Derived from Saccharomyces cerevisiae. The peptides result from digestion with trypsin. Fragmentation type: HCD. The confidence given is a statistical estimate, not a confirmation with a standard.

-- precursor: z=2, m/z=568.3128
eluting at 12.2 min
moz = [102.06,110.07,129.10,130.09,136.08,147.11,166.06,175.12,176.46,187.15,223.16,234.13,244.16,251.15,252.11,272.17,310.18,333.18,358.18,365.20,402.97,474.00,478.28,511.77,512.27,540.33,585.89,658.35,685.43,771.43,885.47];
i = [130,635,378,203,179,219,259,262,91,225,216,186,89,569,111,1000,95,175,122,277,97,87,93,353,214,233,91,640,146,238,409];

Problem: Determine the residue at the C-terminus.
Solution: K, that is, lysine.

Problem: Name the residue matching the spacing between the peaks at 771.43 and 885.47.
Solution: Difference 114.04, in line with asparagine (N) (residue mass 114.04).

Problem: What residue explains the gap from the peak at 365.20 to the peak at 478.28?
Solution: A residue mass of 113.08, that of leucine or isoleucine (L/I), matches the observed gap of 113.08.

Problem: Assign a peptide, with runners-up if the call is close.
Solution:
#1 LHNIPVEGEK - 0.99

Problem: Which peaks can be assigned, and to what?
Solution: [(658.35, "y(6)+"), (110.07, "immonium H"), (251.15, "b(2)+"), (885.47, "y(8)+"), (129.10, "y(1)-H2O+"), (511.77, "y(9)++"), (365.20, "b(3)+"), (771.43, "y(7)+"), (147.11, "y(1)+"), (223.16, "a(2)+"), (130.09, "y(1)-NH3+"), (333.18, "y(3)+"), (102.06, "immonium E"), (252.11, "internal HN"), (478.28, "b(4)+")]